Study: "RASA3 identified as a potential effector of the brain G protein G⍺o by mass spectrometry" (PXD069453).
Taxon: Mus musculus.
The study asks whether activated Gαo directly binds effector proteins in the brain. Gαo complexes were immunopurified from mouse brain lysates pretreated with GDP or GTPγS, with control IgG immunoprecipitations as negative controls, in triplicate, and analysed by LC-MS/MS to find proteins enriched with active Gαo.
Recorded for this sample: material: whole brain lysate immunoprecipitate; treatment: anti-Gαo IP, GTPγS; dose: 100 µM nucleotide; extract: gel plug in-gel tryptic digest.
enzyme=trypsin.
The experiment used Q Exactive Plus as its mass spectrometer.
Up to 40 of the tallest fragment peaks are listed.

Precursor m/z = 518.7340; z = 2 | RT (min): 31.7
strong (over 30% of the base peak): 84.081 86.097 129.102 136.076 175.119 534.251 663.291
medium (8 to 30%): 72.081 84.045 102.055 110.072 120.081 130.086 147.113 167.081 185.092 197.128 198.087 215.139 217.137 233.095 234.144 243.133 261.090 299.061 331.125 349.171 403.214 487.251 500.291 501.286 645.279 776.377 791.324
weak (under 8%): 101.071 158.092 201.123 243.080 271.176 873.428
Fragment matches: 147.113 is y1 +K, 234.144 is y2 +S, 349.171 is y3 +D, 534.251 is y5 +GQ, 663.291 is y6 +E, 776.377 is y7 +L, 261.090 is b2 +EM, 129.102 is y1-H2O, 130.086 is y1-NH3, 645.279 is y6-H2O, 243.080 is b2-H2O, 102.055 is a1, 233.095 is a2, 215.139 is LE-CO internal, 243.133 is LE internal, 331.125 is QDS internal, 84.045 is immonium E-H2O, 84.081 is immonium K-NH3, 86.097 is immonium L/I, 101.071 is immonium Q
Top hit: EMLEGQDSK, probability 99%
Mods: none
Elemental formula: C41H69N11O18S
Intensity explained: 60%
Bonds covered: 6 of 8
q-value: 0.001
Species: Mus musculus
Observed mass: 1035.453 Da
Order not shown by the fragments: E1-M2, G5-Q6